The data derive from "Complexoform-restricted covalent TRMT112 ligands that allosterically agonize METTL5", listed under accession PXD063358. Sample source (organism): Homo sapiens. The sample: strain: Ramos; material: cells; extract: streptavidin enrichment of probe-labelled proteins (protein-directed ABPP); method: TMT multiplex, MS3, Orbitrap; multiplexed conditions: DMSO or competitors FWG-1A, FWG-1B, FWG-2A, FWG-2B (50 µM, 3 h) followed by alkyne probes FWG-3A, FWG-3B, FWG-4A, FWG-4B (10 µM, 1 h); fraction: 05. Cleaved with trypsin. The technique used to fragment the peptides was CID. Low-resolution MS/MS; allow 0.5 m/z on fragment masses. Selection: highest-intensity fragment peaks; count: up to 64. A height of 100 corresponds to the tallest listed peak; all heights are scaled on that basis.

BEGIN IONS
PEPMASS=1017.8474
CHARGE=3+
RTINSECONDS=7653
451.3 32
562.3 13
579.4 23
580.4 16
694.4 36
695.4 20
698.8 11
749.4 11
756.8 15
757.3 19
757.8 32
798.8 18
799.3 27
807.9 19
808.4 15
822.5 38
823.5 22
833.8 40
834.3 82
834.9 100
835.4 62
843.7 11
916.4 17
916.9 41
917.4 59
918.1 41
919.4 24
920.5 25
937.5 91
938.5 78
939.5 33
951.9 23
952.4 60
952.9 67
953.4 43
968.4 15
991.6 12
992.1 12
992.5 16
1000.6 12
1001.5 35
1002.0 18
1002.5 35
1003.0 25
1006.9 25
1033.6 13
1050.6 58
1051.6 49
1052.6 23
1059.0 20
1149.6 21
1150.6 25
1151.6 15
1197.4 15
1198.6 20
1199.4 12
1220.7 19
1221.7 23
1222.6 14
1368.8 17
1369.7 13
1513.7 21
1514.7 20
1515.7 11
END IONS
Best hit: (tmtpro)-DDTIM(ox)ATESEVTAFAVLDQDQK(tmtpro)
Estimated confidence: 99%
Theoretical neutral mass: 3050.5251 Da; Precursor mass error: -1.6 ppm; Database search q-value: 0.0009; Protein: Adenosine kinase (ADK, P55263); Location: 286-307; Measured neutral mass: 3050.520 Da; Stretches of unproven order: D1-I4, M5-V11, A13-F14
Fragment assignments: 451.3: y1, 579.4: y2, 694.4: y3, 695.4: y3 13C, 749.4: b4, 756.8: b11²⁺, 807.9: b12²⁺, 822.5: y4, 823.5: y4 13C, 833.8: b13-H2O²⁺, 916.9: b14²⁺, 920.5: y5-NH3, 937.5: y5, 952.4: b15²⁺, 992.5: y15²⁺ or b16-H2O²⁺, 1001.5: b16²⁺, 1033.6: y6-NH3, 1050.6: y6, 1051.6: y6 13C, 1149.6: y7, 1220.7: y8